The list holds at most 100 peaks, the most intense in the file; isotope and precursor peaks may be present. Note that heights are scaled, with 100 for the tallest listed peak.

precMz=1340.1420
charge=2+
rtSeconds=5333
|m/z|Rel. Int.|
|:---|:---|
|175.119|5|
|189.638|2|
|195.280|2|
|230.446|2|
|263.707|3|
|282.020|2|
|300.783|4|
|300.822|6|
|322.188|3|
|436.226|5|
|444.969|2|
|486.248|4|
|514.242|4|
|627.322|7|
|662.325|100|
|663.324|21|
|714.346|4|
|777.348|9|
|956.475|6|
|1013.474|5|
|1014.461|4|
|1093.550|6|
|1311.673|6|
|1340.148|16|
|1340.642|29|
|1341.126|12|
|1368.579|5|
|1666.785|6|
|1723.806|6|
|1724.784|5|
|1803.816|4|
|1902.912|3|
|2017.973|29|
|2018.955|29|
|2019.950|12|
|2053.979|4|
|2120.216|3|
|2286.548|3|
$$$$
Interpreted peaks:
- 175.119: y(1)
- 322.188: y(2)
- 436.226: y(3)
- 662.325: y(5)
- 777.348: y(6)
- 1013.474: y(8)
- 1311.673: y(10)
- 1723.806: y(13)
- 514.242: b(5)
- 627.322: b(6)
- 714.346: b(7)
- 956.475: b(9)
- 1093.550: b(10)
- 1368.579: b(12)
- 1666.785: b(14)
- 1803.816: b(15)
- 1902.912: b(16)
- 2017.973: b(17)
- 663.324: y(5)+i
Putative IDs:
#1 GTFAHLSELHC(+57.02)DK(+57.02)LHVDPENFR (prob. 75%)
Precursor neutral mass: 2678.269 Da

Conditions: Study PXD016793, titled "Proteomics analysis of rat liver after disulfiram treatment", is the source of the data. Sample origin: Rattus norvegicus. The digesting enzyme was trypsin. Instrument used: Q Exactive. Fragmentation used: HCD.